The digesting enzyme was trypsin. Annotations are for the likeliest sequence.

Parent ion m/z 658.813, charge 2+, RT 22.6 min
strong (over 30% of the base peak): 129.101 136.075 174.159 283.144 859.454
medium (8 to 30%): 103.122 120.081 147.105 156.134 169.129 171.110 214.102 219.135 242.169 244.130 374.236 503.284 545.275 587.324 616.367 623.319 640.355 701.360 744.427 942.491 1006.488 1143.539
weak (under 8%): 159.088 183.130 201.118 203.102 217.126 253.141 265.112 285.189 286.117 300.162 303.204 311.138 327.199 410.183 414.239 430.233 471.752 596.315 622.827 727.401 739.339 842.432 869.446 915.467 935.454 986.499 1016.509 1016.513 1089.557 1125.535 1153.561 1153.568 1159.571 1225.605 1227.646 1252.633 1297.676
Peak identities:
  303.204 y3
  374.236 y4
  503.284 y5
  616.367 y6
  744.427 y7
  859.454 y8
  430.233 y8++
  1006.488 y9
  1153.561 y10
  311.138 b2
  129.101 y1-H2O
  727.401 y7-NH3
  842.432 y8-NH3
  942.491 y9-CH4SO
  1089.557 y10-CH4SO
  283.144 a2
  120.081 immonium F
  136.075 immonium Y
Shortlist:
#1 YFM[+15.9949]DQIEAGVK (prob. 0.99)
Mods: oxidation on M3 | Calculated monoisotopic mass: 1315.6118 Da | Cleavages seen: 8 of 10 | Stretches of unproven order: G9-K11